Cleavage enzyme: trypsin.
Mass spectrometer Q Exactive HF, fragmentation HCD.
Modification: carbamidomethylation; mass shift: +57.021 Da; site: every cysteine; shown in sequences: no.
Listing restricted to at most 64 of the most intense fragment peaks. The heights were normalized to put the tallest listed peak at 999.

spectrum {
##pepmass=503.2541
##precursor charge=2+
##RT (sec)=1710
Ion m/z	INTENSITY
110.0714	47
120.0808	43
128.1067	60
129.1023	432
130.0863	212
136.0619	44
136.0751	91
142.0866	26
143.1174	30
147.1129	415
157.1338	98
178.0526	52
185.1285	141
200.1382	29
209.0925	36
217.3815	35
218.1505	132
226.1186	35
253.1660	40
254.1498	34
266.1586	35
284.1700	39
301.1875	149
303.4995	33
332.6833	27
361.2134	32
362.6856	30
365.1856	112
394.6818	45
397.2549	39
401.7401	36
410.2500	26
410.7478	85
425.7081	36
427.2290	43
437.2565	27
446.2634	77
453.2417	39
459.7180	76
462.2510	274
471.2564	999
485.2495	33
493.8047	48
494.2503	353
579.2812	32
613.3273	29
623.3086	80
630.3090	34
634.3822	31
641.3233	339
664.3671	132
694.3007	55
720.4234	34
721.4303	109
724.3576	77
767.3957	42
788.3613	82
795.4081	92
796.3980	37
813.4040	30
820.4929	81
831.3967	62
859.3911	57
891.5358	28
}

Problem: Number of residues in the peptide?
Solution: Length: 8 residues.

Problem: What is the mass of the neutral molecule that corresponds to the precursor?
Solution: Computed: 1004.494 Da. Method: (m/z − 1.00728) × 2.

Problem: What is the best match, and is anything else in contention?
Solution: [+42.0106]-IRDVDM[+15.9949]AK
P(correct): 0.85
Other contenders: anything else, probability 0.15

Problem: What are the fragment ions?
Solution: 147.1129 y1 | 218.1505 y2 | 365.1856 y3 | 579.2812 y5 | 694.3007 y6 | 425.7081 y7++ | 427.2290 b3 | 641.3233 b5 | 788.3613 b6 | 394.6818 b6++ | 859.3911 b7 | 129.1023 y1-H2O | 130.0863 y1-NH3 | 200.1382 y2-H2O | 301.1875 y3-CH4SO | 630.3090 y6-CH4SO | 623.3086 b5-H2O | 724.3576 b6-CH4SO | 128.1067 a1 | 613.3273 a5 | 471.2564 parent-CH4SO++ | 494.2503 parent-H2O++

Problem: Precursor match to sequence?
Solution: Since the calculated m/z is 503.2553, the error works out to -2.4 ppm.